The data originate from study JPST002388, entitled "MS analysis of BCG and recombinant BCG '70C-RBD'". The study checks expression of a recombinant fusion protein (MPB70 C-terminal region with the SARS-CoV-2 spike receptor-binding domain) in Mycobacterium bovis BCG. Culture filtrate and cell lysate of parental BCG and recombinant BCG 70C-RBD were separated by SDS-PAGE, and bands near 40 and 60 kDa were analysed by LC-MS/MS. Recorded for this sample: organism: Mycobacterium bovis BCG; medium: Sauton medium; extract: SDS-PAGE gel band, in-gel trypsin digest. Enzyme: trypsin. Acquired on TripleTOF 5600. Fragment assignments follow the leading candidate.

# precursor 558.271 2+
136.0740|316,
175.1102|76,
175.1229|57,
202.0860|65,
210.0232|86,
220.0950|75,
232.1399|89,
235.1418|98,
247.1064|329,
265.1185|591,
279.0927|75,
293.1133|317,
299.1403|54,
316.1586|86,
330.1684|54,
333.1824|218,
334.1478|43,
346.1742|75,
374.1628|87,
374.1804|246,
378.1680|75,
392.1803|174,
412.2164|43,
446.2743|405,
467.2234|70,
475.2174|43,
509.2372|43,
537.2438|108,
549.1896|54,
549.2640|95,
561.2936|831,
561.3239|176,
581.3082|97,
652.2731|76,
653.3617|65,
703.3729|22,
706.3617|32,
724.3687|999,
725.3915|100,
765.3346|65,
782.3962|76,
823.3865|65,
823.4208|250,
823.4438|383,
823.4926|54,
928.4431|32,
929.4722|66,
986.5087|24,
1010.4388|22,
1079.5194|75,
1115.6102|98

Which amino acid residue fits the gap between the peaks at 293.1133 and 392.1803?
The difference is 99.0670, which corresponds to valine (V), residue mass 99.0684.

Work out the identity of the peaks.
232.1399 y2+ +GR; 333.1824 y3+ +T; 446.2743 y4+ +L; 561.2936 y5+ +D; 724.3687 y6+ +Y; 823.4208 y7+ +V; 412.2164 y7++; 986.5087 y8+ +Y; 293.1133 b2+ +EY; 392.1803 b3+ +V; 316.1586 y3-NH3+; 706.3617 y6-H2O+; 537.2438 b4-H2O+; 652.2731 b5-H2O+; 765.3346 b6-H2O+; 265.1185 a2+; 549.2640 precursor-H2O++; 378.1680 VYD internal; 136.0740 immonium Y

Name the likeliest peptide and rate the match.
EYVYDLTGR
Conf.: confident
Other contenders: -

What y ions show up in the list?
y2, y3, y4, y5, y6, y7 and y8.

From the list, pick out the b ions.
b2 and b3.

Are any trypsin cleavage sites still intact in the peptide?
None were missed.